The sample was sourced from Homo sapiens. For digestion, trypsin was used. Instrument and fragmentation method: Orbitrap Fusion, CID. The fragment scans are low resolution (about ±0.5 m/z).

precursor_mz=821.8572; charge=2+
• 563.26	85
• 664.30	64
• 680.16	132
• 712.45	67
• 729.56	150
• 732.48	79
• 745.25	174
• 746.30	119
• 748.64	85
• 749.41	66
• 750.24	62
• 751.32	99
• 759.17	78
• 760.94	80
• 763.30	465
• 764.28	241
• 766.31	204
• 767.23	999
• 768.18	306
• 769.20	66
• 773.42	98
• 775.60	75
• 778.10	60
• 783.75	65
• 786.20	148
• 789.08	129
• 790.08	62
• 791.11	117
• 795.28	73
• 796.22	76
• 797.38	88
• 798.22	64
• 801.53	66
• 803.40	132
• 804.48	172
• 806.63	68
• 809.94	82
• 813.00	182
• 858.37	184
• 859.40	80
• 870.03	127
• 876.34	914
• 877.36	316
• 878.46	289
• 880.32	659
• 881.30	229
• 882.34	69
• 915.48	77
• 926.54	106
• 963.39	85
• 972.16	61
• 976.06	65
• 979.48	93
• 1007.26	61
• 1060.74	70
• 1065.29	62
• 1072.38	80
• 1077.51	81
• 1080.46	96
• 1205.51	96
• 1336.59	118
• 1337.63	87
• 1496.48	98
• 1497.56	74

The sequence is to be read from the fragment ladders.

The neutral mass is 1641.700 Da for the 2+ precursor at m/z 821.8572.

y series, C-terminal residue first, counted from water plus a proton (19.018):
y 680.16: +661.14 = an unread stretch
y 767.23: +87.07 = S
y 880.32: +113.09 = L/I
y 979.48: +99.16 = V
y 1080.46: +100.98 = T
From the last y ion to the intact peptide (MH+): 562.25 = an unread stretch

b ladder as read from the N-terminus, with a proton (1.007) as the base:
b 563.26: +562.25 = an unread stretch
b 664.30: +101.04 = T
b 763.30: +99.00 = V
b 876.34: +113.04 = L/I
b 963.39: +87.05 = S
b 1077.51: +114.12 = N
b 1205.51: +128.00 = K/Q
b 1336.59: +131.08 = M
b 1496.48: +159.89 = C(+57.02)
Remainder from the last b ion to MH+ minus water: 128.22 = K/Q

Partial sequence: <gap 562.25>TVLSN(K/Q)MC[+57.0215](K/Q). Mass does not tell L from I, so L stands for either.

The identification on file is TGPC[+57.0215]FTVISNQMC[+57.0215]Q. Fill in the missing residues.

The gap of 562.25 is TGPC[+57.0215]F, calculated 562.221.
Its calculated mass is 1641.695 Da, and the precursor gives 1641.700.

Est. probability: 0.99
Explained peaks:
m/z 563.26: b5
m/z 664.30: b6
m/z 680.16: y5
m/z 745.25: b7-18
m/z 763.30: b7
m/z 764.28: b7+i
m/z 767.23: y6
m/z 768.18: y6+i
m/z 813.00: precursor-18^2
m/z 858.37: b8-18
m/z 859.40: b8-18+i
m/z 876.34: b8
m/z 877.36: b8+i
m/z 880.32: y7
m/z 881.30: y7+i
m/z 963.39: b9
m/z 979.48: y8
m/z 1077.51: b10
m/z 1080.46: y9
m/z 1205.51: b11
m/z 1336.59: b12
m/z 1337.63: b12+i
m/z 1496.48: b13
m/z 1497.56: b13+i